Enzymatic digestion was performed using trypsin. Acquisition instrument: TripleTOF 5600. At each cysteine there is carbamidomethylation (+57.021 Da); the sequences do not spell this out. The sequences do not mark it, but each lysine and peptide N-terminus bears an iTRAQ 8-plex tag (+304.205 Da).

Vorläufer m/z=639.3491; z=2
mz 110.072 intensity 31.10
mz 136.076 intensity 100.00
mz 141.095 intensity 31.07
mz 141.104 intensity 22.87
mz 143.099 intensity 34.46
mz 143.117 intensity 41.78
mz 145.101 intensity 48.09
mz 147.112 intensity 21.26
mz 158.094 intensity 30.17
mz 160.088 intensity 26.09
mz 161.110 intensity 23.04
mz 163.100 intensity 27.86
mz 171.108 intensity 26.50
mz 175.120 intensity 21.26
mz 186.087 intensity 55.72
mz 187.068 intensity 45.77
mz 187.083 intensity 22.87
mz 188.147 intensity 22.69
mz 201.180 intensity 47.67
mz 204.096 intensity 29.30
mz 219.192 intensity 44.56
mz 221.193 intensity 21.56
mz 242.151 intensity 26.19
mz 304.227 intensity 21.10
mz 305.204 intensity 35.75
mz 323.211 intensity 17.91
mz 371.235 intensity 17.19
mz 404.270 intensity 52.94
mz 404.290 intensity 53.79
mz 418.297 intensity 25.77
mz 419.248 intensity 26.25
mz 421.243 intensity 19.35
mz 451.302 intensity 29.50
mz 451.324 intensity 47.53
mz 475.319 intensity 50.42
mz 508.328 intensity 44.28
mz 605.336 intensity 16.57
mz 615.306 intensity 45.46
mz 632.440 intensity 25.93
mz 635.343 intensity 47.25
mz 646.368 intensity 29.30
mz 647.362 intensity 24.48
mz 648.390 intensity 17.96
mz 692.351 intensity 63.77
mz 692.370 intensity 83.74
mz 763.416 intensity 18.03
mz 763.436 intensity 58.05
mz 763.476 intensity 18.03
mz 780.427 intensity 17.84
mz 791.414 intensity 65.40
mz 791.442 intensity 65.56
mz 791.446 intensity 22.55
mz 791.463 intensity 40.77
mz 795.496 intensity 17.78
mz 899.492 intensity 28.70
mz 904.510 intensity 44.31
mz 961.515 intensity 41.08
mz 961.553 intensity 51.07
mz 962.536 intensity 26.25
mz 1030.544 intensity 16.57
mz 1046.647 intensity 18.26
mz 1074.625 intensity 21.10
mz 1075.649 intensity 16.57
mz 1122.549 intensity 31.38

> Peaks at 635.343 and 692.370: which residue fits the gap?
The two peaks differ by 57.027; this matches glycine (G), residue mass 57.021.

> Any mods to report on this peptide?
No reportable modification.

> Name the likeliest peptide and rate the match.
1. VACGVIGLQG, near certain

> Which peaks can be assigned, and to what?
b4+ at 692.370, b5+ at 791.442, y2-H2O+ at 186.087, b7+ at 961.553, b2+ at 475.319, b3+ at 635.343, y2-NH3+ at 187.068, b6+ at 904.510, y2+ at 204.096, b8+ at 1074.625

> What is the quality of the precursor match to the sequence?
The calculated m/z is 639.3631, so the error is -21.9 ppm.

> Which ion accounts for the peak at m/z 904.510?
The ion b6+ gives the peak at m/z 904.510; it corresponds to the first 6 residues (VACGVI), charge 1+.

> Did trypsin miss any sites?
Missed sites: 0.